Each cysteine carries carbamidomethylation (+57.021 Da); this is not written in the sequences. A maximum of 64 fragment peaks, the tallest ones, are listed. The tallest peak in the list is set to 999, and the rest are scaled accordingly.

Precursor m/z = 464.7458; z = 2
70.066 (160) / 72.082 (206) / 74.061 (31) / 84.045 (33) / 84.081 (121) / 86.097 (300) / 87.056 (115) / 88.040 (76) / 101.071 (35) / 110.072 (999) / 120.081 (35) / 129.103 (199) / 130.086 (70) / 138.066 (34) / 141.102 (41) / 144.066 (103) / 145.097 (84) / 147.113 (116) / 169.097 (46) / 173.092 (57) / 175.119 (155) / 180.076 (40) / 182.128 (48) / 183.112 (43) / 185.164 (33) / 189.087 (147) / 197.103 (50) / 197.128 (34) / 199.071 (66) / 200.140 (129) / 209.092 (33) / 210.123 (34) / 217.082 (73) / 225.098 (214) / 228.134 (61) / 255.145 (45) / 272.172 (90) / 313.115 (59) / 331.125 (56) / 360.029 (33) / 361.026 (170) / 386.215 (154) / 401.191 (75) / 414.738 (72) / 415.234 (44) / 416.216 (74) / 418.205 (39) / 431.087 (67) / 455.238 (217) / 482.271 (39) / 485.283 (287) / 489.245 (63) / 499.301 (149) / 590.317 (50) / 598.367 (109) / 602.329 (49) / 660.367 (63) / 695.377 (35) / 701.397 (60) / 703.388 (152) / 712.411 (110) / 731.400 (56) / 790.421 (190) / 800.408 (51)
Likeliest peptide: DTNLVNPR - 0.99
Elemental formula: C38H65N13O14 | Calculated monoisotopic mass: 927.4774 Da | Mass error: -0.4 ppm | Intensity explained: 33% | Backbone bonds with an ion: 6 of 7 | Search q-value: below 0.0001 | Protein match: histidine kinase (FRAAL6000, Q0RD49) | Location: 129-136 | Observed mass: 927.477 Da
Matched peaks:
175.119	y1+
272.172	y2+
386.215	y3+
485.283	y4+
598.367	y5+
712.411	y6+
217.082	b2+
331.125	b3+
255.145	y2-NH3+
199.071	b2-H2O+
313.115	b3-H2O+
88.040	a1+
189.087	a2+
70.066	immonium P
72.082	immonium V
74.061	immonium T
86.097	immonium L/I
87.056	immonium N

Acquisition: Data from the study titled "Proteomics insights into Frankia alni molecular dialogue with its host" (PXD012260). Biological source: Frankia alni ACN14a. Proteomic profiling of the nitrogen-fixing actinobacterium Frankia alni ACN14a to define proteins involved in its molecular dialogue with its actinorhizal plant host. Experimental condition: strain: ACN14a. Peptides were produced with trypsin as the protease. Spectra were acquired on Q Exactive.